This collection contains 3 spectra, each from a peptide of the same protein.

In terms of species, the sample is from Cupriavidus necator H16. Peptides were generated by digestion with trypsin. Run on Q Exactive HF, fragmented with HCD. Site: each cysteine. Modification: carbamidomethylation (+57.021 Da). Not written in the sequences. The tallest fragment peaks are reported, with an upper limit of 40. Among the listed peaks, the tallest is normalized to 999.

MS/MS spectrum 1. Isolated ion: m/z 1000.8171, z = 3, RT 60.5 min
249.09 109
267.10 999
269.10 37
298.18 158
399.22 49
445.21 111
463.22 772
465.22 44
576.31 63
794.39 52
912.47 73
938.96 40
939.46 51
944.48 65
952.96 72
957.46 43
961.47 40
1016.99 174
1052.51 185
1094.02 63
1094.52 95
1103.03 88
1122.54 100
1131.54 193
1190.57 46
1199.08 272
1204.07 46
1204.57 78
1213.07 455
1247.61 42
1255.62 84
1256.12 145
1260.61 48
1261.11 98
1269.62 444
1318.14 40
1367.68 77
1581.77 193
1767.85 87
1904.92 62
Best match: FFNFLSRPEIQSDWHQATGYLPVTM(+15.99)
Estimated confidence: 99%
Alternative assignments: none
Ions assigned:
249.09 109 y2-H2O
267.10 999 y2
269.10 37 none
298.18 158 PVT internal
399.22 49 y4-CH4SO
445.21 111 y4-H2O
463.22 772 y4
465.22 44 none
576.31 63 y5
794.39 52 none
912.47 73 b7
938.96 40 none
939.46 51 none
944.48 65 none
952.96 72 b15^2
957.46 43 none
961.47 40 none
1016.99 174 b16^2
1052.51 185 b17^2
1094.02 63 b18-H2O^2
1094.52 95 b18-NH3^2
1103.03 88 b18^2
1122.54 100 b19-H2O^2
1131.54 193 b19^2
1190.57 46 none
1199.08 272 none
1204.07 46 b20-H2O^2
1204.57 78 b20-NH3^2
1213.07 455 b20^2
1247.61 42 none
1255.62 84 none
1256.12 145 none
1260.61 48 b21-H2O^2
1261.11 98 b21-NH3^2
1269.62 444 b21^2
1318.14 40 b22^2
1367.68 77 b23^2
1581.77 193 b13
1767.85 87 b14
1904.92 62 b15

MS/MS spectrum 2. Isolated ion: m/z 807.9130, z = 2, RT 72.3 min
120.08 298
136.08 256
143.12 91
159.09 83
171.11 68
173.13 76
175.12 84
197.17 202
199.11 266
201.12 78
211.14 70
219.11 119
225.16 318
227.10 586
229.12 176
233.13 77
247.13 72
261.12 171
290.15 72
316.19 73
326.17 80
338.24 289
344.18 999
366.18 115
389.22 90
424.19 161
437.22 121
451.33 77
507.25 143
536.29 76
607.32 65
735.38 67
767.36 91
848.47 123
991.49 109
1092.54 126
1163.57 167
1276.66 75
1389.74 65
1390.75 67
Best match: FAFAVAQLPYYPEV
Estimated confidence: 99%
Alternative assignments: none
Ions assigned:
120.08 298 imm. F
136.08 256 imm. Y
143.12 91 AV-CO internal
159.09 83 none
171.11 68 AV internal
173.13 76 none
175.12 84 none
197.17 202 none
199.11 266 PE-CO internal
201.12 78 none
211.14 70 LP internal
219.11 119 b2
225.16 318 none
227.10 586 PE internal
229.12 176 y2-H2O
233.13 77 PY-CO internal
247.13 72 y2
261.12 171 PY internal
290.15 72 AFA internal
316.19 73 none
326.17 80 y3-H2O
338.24 289 none
344.18 999 y3
366.18 115 b3
389.22 90 AFAV internal
424.19 161 PYY internal
437.22 121 b4
451.33 77 none
507.25 143 y4
536.29 76 b5
607.32 65 b6
735.38 67 b7
767.36 91 y6
848.47 123 b8
991.49 109 none
1092.54 126 none
1163.57 167 none
1276.66 75 none
1389.74 65 none
1390.75 67 none

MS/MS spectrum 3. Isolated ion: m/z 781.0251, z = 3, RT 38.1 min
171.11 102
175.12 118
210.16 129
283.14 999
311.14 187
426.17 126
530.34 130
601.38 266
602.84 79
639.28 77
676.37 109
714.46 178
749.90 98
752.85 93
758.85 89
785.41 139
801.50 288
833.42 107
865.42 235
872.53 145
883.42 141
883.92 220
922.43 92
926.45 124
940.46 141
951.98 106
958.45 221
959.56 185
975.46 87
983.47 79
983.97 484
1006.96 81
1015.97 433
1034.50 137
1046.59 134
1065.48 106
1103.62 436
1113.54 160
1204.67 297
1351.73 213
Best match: FYN(+0.98)GECAM(+15.99)FTGSSASLANIRK
Estimated confidence: 99%
Alternative assignments: none
Ions assigned:
171.11 102 none
175.12 118 none
210.16 129 none
283.14 999 a2
311.14 187 b2
426.17 126 b3
530.34 130 y4
601.38 266 y5
602.84 79 y12^2
639.28 77 none
676.37 109 y13^2
714.46 178 y6
749.90 98 none
752.85 93 none
758.85 89 none
785.41 139 y15^2
801.50 288 y7
833.42 107 y16-CH4SO^2
865.42 235 y16^2
872.53 145 y8
883.42 141 none
883.92 220 none
922.43 92 none
926.45 124 y18-CH4SO^2
940.46 141 none
951.98 106 none
958.45 221 y18^2
959.56 185 y9
975.46 87 none
983.47 79 none
983.97 484 y19-CH4SO^2
1006.96 81 y19-H2O^2
1015.97 433 y19^2
1034.50 137 none
1046.59 134 y10
1065.48 106 none
1103.62 436 y11
1113.54 160 none
1204.67 297 y12
1351.73 213 y13

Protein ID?
sn-glycerol-3-phosphate-binding periplasmic protein UgpB (ugpB, Q0K995).

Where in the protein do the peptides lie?
FYNGECAMFTGSSASLANIRK (260-280), FAFAVAQLPYYPEV (284-297), FFNFLSRPEIQSDWHQATGYLPVTM (328-352).

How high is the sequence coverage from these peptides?
That is 60 of 438 residues, so 14%.